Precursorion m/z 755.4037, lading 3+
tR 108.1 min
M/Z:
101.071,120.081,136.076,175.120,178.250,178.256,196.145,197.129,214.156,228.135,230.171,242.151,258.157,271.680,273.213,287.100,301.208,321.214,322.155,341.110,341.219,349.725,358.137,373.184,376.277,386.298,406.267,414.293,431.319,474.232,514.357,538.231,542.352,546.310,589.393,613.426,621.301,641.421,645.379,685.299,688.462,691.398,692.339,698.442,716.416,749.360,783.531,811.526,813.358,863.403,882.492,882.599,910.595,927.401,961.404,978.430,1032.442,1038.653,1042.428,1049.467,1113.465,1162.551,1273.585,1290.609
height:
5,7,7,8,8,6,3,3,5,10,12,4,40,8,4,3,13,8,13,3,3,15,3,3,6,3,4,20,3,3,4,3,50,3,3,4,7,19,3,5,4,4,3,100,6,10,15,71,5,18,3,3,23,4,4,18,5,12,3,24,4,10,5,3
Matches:
1. [+229.1629]-AIQVGLVQLADNGAFTDM[+15.9949]R, 0.99
Chemical formula: C95[13C]4H163N26[15N]O31S
Theoretical neutral mass: 2263.1834 Da
Error: +2.6 ppm
Explained intensity: 84%
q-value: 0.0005
Measured neutral mass: 2263.189 Da
Ions assigned: y1 (175.120) | y2 (322.155) | y4 (538.231) | y5 (685.299) | y7 (813.358) | y8 (927.401) | y9 (1042.428) | y10 (1113.465) | b1 (301.208) | b2 (414.293) | b3 (542.352) | b4 (641.421) | b5 (698.442) | b6 (811.526) | b7 (910.595) | b8 (1038.653) | y2-64 (258.157) | y3-64 (373.184) | y4-64 (474.232) | y5-64 (621.301) | y6-64 (692.339) | y7-64 (749.360) | y8-64 (863.403) | y9-64 (978.430) | y10-64 (1049.467) | y11-64 (1162.551) | y12-64 (1290.609) | a1 (273.213) | a2 (386.298) | a3 (514.357) | a4 (613.426) | a6 (783.531) | a7 (882.599) | internal-IQ-28 (214.156) | internal-QV (228.135) | internal-IQ (242.151) | internal-DNG (287.100) | internal-IQV (341.219) | internal-ADNG (358.137) | Q immonium (101.071) | F immonium (120.081) | whole tag (230.171)

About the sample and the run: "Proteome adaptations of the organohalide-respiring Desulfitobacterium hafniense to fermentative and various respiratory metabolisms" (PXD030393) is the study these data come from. Taxonomy: Desulfitobacterium hafniense DCB-2. The sample: strain: DCB-2; material: cells; extract: OFF-Gel peptide fraction; fraction: 01. Digestion enzyme: trypsin. These are HCD spectra acquired on Orbitrap Fusion Lumos.